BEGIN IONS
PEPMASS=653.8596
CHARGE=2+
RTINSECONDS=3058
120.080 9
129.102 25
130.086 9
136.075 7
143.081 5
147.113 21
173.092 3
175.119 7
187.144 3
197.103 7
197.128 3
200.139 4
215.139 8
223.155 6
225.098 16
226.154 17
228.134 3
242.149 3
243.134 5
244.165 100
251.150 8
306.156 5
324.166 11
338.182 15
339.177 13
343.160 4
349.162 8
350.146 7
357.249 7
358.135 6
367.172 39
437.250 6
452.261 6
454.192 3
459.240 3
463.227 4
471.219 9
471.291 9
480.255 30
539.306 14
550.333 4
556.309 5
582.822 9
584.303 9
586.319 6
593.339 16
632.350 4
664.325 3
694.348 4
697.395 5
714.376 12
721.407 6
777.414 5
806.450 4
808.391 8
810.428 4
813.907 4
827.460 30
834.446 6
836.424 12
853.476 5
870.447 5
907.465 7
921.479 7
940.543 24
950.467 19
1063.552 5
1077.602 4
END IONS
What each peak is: 147.113 y1+ +K, 244.165 y2+ +P, 357.249 y3+ +L, 471.291 y4+ +N, 586.319 y5+ +D, 714.376 y6+ +Q, 827.460 y7+ +L, 940.543 y8+ +L, 1077.602 y9+ +H, 539.306 y9++, 582.822 y10++ +S, 143.081 b1+ +(carb)-V, 367.172 b3+ +SH, 480.255 b4+ +L, 593.339 b5+ +L, 836.424 b7+ +QD, 950.467 b8+ +N, 1063.552 b9+ +L, 129.102 y1-H2O+, 130.086 y1-NH3+, 226.154 y2-H2O+, 810.428 y7-NH3+, 349.162 b3-H2O+, 339.177 a3+, 452.261 a4+, 197.103 internal-SH-CO, 200.139 internal-NL-CO, 223.155 internal-HL-CO, 225.098 internal-SH, 228.134 internal-NL, 242.149 internal-LQ, 251.150 internal-HL, 338.182 internal-SHL, 343.160 internal-DNL, 358.135 internal-QDN, 471.219 internal-LQDN
Peptide call: (carb)-VSHLLQDNLPK
ID confidence: high, 99%
Mods: carbamylation on the N-terminus | Calculated monoisotopic mass: 1305.7041 Da | Precursor error: +0.4 ppm | Explained intensity: 75% | Backbone bonds with an ion: 10 of 10 | Taxon: Homo sapiens | Order not shown by the fragments: none

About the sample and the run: The sample analysed here came from Homo sapiens. Recorded for this sample: clinical group: histologically normal; time: fetal; material: testis; extract: basic reversed-phase peptide fractionation; method: basic reversed-phase fractionation, LTQ Orbitrap Elite; fraction: 12. Proteins were proteolysed with trypsin. The fragmentation method was HCD.